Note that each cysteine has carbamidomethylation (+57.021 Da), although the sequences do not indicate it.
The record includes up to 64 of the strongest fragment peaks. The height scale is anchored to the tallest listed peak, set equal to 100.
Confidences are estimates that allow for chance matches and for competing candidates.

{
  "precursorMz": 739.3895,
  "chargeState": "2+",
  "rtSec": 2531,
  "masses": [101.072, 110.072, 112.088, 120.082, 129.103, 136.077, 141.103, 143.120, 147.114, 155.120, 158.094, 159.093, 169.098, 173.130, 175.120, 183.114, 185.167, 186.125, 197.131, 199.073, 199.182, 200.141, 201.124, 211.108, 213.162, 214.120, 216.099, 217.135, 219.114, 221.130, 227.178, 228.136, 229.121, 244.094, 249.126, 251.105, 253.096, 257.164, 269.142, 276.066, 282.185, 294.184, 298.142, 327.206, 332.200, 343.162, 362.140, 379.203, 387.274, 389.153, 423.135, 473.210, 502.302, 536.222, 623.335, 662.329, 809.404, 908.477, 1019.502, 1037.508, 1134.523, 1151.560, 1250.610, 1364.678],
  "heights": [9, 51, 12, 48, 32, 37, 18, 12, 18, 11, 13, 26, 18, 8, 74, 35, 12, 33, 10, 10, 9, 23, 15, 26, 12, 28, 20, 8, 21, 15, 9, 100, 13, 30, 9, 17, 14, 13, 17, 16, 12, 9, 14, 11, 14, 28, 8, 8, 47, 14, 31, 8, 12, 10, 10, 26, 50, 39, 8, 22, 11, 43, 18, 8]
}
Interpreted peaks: 175.120 (y1); 387.274 (y3); 502.302 (y4); 662.329 (y5); 809.404 (y6); 908.477 (y7); 1037.508 (y8); 1151.560 (y9); 1250.610 (y10); 1364.678 (y11); 228.136 (b2); 327.206 (b3); 158.094 (y1-NH3); 257.164 (y2-NH3); 1019.502 (y8-H2O); 1134.523 (y9-NH3); 211.108 (b2-NH3); 200.141 (a2); 185.167 (internal-LV-CO); 186.125 (internal-NV-CO); 201.124 (internal-EV-CO); 213.162 (internal-LV); 214.120 (internal-NV); 216.099 (internal-NE-CO); 229.121 (internal-EV); 244.094 (internal-NE); 276.066 (internal-CD); 343.162 (internal-VNE); 389.153 (internal-CDL); 423.135 (internal-FCD); 536.222 (internal-EVFC); 112.088 (imm. R-NH3); 120.082 (imm. F)
Likeliest peptide: INVNEVFCDLVR (confident)
Modifications: only the fixed ones; Molecular formula: C64H104N18O20S; Explained intensity: 64%; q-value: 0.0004; From protein: DNA-binding transcription factor rap1 (CSKR_108954, A0A8T1MPQ5); Residues: 101-112

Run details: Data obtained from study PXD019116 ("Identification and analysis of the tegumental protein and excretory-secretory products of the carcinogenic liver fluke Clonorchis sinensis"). Species in the dataset: Rattus norvegicus and Clonorchis sinensis. Sample conditions: time: adult stage. Digestion protease: trypsin. Mass spectrometer used: LTQ Orbitrap Elite.